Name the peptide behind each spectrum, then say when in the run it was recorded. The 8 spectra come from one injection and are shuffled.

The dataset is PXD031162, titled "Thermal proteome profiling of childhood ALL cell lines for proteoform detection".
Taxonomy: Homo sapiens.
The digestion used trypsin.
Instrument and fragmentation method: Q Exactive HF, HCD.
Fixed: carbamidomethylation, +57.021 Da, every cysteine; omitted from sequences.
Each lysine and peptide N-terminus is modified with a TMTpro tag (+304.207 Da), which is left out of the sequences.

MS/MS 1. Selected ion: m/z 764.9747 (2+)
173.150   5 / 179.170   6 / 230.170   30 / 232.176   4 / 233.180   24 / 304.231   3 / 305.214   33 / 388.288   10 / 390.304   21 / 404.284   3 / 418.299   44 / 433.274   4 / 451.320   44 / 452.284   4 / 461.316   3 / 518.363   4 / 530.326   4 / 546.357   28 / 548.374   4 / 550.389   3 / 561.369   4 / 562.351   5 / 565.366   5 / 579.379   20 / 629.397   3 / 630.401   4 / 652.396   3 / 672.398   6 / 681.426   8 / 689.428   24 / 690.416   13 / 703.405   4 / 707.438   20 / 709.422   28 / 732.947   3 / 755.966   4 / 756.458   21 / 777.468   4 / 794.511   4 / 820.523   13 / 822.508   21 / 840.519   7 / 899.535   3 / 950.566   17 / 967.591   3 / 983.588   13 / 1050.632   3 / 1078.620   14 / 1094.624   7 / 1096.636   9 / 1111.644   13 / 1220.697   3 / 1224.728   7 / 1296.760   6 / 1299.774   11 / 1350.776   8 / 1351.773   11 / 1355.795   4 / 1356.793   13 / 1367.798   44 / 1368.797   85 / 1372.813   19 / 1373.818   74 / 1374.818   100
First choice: IQYLQQK
Assignment confidence: 99%
Alternative assignments: none found
Assignments:
451.320: y1
579.379: y2
707.438: y3
820.523: y4
983.588: y5
1111.644: y6
418.299: b1
546.357: b2
709.422: b3
822.508: b4
950.566: b5
1078.620: b6
561.369: y2-H2O
562.351: y2-NH3
689.428: y3-H2O
690.416: y3-NH3
1094.624: y6-NH3
390.304: a1
518.363: a2
681.426: a3
794.511: a4
1050.632: a6
755.966: prec-H2O++
756.458: prec-NH3++
305.214: intact tag
tR = 36.4 min

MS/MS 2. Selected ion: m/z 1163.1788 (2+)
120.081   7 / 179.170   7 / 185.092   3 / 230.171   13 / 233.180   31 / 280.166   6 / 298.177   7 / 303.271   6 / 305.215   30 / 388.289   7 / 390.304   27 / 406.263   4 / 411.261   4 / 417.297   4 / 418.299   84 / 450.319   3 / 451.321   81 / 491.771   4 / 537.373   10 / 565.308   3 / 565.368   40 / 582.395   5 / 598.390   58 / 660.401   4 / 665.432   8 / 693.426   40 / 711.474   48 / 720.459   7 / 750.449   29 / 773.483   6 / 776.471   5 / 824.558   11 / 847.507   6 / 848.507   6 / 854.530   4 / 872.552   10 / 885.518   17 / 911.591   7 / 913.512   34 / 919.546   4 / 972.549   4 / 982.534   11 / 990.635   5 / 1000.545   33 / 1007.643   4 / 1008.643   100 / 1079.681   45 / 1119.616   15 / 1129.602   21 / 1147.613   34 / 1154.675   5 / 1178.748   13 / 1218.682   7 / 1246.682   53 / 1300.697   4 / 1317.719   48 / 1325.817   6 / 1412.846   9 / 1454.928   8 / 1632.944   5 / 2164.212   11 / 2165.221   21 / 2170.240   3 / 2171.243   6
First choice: LFQGYSFVAPSILFK
Assignment confidence: 99%
Alternative assignments: none found
Assignments:
451.321: y1
598.390: y2
711.474: y3
824.558: y4
911.591: y5
1008.643: y6
1079.681: y7
1178.748: y8
1325.817: y9
1412.846: y10
1632.944: y12
418.299: b1
565.368: b2
693.426: b3
750.449: b4
913.512: b5
1000.545: b6
1147.613: b7
1246.682: b8
1317.719: b9
990.635: y6-H2O
982.534: b6-H2O
1129.602: b7-H2O
1300.697: b9-NH3
390.304: a1
537.373: a2
665.432: a3
885.518: a5
972.549: a6
1119.616: a7
1218.682: a8
1154.675: prec-NH3++
185.092: internal PS
280.166: internal PSI-H2O
298.177: internal PSI
411.261: internal PSIL
120.081: imm. F
305.215: intact tag
tR = 58.5 min

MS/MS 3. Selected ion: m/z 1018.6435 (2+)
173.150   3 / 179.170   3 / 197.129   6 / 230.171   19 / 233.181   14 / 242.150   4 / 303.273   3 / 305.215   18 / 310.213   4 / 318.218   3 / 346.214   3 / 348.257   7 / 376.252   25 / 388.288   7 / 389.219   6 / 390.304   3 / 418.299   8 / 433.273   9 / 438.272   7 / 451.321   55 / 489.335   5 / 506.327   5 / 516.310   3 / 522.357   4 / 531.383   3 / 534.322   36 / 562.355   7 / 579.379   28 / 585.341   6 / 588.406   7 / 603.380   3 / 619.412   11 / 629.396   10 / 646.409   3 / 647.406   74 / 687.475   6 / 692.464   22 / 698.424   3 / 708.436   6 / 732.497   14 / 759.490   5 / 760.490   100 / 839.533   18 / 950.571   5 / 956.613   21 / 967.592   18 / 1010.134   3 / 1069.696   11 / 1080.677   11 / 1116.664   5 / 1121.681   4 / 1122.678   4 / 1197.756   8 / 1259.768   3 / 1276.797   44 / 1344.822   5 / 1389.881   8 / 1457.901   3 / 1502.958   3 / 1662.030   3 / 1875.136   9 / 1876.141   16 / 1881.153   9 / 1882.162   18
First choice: AGTLLPVIQFLQK
Assignment confidence: 99%
Alternative assignments: none found
Assignments:
451.321: y1
579.379: y2
692.464: y3
839.533: y4
967.592: y5
1080.677: y6
1276.797: y8
1389.881: y9
1502.958: y10
376.252: b1
433.273: b2
534.322: b3
647.406: b4
760.490: b5
956.613: b7
1069.696: b8
1197.756: b9
1344.822: b10
1457.901: b11
562.355: y2-NH3
950.571: y5-NH3
1259.768: y8-NH3
516.310: b3-H2O
629.396: b4-H2O
348.257: a1
506.327: a3
619.412: a4
732.497: a5
1010.134: prec-NH3++
197.129: internal PV
242.150: internal IQ
310.213: internal LPV
389.219: internal IQF
438.272: internal PVIQ
585.341: internal PVIQF
698.424: internal PVIQFL
305.215: intact tag
tR = 58.2 min

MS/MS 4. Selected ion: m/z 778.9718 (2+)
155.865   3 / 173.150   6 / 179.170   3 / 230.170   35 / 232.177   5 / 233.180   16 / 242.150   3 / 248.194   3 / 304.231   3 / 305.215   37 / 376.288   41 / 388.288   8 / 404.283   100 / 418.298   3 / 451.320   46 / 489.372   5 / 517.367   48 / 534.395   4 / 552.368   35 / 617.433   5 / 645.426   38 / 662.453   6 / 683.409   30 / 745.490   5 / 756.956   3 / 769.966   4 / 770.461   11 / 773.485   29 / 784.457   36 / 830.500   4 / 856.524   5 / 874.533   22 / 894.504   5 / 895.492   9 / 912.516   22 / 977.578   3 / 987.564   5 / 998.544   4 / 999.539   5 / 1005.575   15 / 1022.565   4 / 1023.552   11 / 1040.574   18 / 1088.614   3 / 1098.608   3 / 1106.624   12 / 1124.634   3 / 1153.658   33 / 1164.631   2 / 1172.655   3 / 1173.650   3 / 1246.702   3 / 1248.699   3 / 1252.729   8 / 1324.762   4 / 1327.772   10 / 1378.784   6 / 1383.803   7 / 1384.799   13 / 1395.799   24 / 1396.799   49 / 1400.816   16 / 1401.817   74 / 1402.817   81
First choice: VLQQTMTK
Assignment confidence: 99%
Alternative assignments: none found
Assignments:
451.320: y1
552.368: y2
683.409: y3
784.457: y4
912.516: y5
1040.574: y6
1153.658: y7
404.283: b1
517.367: b2
645.426: b3
773.485: b4
874.533: b5
1005.575: b6
1106.624: b7
894.504: y5-H2O
895.492: y5-NH3
1022.565: y6-H2O
1023.552: y6-NH3
856.524: b5-H2O
987.564: b6-H2O
1088.614: b7-H2O
376.288: a1
489.372: a2
617.433: a3
745.490: a4
977.578: a6
769.966: prec-H2O++
770.461: prec-NH3++
242.150: internal LQ
305.215: intact tag
tR = 34.9 min

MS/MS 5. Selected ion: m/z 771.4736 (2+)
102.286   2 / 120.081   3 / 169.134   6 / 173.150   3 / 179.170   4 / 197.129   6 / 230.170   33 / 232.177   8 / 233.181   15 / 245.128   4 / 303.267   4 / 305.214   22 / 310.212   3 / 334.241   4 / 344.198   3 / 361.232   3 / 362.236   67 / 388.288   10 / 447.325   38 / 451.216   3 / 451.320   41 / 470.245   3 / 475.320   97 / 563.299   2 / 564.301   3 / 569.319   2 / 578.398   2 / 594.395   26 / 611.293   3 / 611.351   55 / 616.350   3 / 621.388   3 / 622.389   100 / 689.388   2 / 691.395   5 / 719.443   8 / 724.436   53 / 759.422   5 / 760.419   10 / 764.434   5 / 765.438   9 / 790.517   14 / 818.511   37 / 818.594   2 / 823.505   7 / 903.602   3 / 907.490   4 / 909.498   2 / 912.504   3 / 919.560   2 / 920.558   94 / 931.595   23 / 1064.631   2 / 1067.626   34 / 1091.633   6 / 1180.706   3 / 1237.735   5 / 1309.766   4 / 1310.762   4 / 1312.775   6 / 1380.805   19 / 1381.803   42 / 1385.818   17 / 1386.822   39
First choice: GIFPVLCK
Assignment confidence: 99%
Alternative assignments: none found
Assignments:
451.320: y1
611.351: y2
724.436: y3
823.505: y4
920.558: y5
1067.626: y6
1180.706: y7
362.236: b1
475.320: b2
622.389: b3
719.443: b4
818.511: b5
931.595: b6
1091.633: b7
334.241: a1
447.325: a2
594.395: a3
790.517: a5
903.602: a6
169.134: internal PV-CO
197.129: internal PV
245.128: internal FP
310.212: internal PVL
344.198: internal FPV
470.245: internal PVLC
120.081: imm. F
305.214: intact tag
tR = 49.3 min

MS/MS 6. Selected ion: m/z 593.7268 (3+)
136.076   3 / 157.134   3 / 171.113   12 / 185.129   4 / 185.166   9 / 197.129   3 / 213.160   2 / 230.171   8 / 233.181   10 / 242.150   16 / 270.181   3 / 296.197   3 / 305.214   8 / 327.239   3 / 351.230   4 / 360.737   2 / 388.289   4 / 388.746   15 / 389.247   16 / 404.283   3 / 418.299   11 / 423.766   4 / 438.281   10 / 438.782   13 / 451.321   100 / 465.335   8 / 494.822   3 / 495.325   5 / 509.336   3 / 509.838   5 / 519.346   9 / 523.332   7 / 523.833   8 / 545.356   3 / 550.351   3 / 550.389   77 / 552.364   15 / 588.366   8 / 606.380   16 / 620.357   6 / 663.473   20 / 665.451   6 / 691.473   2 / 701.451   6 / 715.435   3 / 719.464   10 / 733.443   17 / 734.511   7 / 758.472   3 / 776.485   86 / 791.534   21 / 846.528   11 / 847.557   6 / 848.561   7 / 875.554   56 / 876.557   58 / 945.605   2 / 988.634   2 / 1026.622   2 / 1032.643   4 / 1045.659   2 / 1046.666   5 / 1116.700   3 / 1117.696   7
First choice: LTSLGVIGALVK
Assignment confidence: 99%
Alternative assignments: none found
Assignments:
451.321: y1
550.389: y2
663.473: y3
734.511: y4
791.534: y5
418.299: b1
519.346: b2
606.380: b3
719.464: b4
776.485: b5
875.554: b6
988.634: b7
1045.659: b8
1116.700: b9
588.366: b3-H2O
701.451: b4-H2O
758.472: b5-H2O
691.473: a4
847.557: a6
157.134: internal AL-CO
171.113: internal LG
185.129: internal AL
185.166: internal VI-CO
213.160: internal VI
242.150: internal IGA
270.181: internal LGV
305.214: intact tag
876.557: b6 isotope
tR = 55.9 min

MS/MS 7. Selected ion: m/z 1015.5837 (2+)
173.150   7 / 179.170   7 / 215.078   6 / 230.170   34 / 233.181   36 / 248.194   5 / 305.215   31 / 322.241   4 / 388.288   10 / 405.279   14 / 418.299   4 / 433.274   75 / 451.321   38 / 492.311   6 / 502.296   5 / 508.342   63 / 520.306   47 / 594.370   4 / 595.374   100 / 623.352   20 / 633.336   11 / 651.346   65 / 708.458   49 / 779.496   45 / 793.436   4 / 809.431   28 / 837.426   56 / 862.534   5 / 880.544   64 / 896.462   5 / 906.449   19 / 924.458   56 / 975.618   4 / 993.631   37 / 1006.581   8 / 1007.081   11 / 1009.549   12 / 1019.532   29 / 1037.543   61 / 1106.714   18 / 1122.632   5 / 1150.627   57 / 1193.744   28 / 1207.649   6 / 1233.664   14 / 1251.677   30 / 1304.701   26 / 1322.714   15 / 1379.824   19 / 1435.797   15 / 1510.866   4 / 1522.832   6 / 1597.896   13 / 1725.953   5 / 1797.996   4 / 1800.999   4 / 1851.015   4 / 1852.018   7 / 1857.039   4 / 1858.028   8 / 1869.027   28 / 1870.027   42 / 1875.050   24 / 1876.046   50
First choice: QSMWSLLTALSGK
Assignment confidence: 99%
Alternative assignments: none found
Assignments:
451.321: y1
508.342: y2
595.374: y3
708.458: y4
779.496: y5
880.544: y6
993.631: y7
1106.714: y8
1193.744: y9
1379.824: y10
1510.866: y11
1597.896: y12
433.274: b1
520.306: b2
651.346: b3
837.426: b4
924.458: b5
1037.543: b6
1150.627: b7
1251.677: b8
1322.714: b9
1435.797: b10
1522.832: b11
862.534: y6-H2O
975.618: y7-H2O
502.296: b2-H2O
633.336: b3-H2O
906.449: b5-H2O
1019.532: b6-H2O
1233.664: b8-H2O
1304.701: b9-H2O
405.279: a1
492.311: a2
623.352: a3
809.431: a4
896.462: a5
1009.549: a6
1122.632: a7
1006.581: prec-H2O++
1007.081: prec-NH3++
305.215: intact tag
tR = 58.2 min

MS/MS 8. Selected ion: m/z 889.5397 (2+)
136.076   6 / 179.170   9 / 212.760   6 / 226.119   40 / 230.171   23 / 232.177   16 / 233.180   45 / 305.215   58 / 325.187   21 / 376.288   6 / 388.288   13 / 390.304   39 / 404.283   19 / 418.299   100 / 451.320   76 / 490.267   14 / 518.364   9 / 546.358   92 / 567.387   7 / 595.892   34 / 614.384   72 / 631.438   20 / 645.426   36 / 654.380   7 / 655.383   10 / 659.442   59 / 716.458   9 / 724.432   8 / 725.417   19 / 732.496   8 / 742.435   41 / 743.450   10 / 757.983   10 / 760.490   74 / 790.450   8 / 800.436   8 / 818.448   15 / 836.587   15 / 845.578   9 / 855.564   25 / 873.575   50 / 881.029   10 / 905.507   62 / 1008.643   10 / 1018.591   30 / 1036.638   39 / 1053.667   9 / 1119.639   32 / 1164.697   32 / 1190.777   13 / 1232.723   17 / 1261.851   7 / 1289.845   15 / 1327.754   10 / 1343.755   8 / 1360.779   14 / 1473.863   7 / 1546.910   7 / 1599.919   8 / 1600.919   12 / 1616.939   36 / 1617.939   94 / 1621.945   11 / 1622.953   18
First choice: LQLTLYQYK
Assignment confidence: 99%
Alternative assignments: none found
Assignments:
451.320: y1
614.384: y2
905.507: y4
1018.591: y5
1119.639: y6
1232.723: y7
1360.779: y8
418.299: b1
546.358: b2
659.442: b3
760.490: b4
873.575: b5
1036.638: b6
1164.697: b7
1327.754: b8
724.432: y3-H2O
725.417: y3-NH3
1343.755: y8-NH3
855.564: b5-H2O
390.304: a1
518.364: a2
732.496: a4
845.578: a5
1008.643: a6
881.029: prec-NH3++
136.076: imm. Y
305.215: intact tag
tR = 47.6 min